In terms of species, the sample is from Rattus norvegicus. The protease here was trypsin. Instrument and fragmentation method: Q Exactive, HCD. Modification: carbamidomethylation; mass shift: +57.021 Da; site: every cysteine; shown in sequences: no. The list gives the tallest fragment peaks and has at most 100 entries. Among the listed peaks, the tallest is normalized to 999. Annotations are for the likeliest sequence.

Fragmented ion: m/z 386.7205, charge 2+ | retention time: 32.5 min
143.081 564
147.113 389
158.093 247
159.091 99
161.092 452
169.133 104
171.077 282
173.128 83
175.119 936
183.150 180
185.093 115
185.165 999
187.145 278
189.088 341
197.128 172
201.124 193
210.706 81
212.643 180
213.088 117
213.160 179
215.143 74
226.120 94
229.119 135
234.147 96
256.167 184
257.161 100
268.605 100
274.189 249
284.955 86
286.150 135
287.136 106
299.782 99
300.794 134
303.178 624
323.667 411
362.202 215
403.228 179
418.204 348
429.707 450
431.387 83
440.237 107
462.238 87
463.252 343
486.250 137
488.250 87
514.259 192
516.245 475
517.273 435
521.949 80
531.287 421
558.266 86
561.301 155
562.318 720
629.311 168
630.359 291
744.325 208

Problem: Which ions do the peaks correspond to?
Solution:
175.12  y1 +R
303.18  y2 +Q
418.20  y3 +D
517.27  y4 +V
630.36  y5 +L
143.08  b2 +AA
256.17  b3 +L
158.09  y1-NH3
286.15  y2-NH3

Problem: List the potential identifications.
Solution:
1) AALVDQR	0.98

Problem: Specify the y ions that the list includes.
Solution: y1, y2, y3, y4 and y5.

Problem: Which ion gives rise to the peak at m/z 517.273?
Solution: You are looking at y4 at m/z 517.273, which corresponds to the last 4 residues (VDQR), charge 1+.

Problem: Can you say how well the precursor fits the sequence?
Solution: Against the calculated m/z of 386.7192, the error is +3.3 ppm.

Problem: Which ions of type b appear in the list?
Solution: b2 and b3.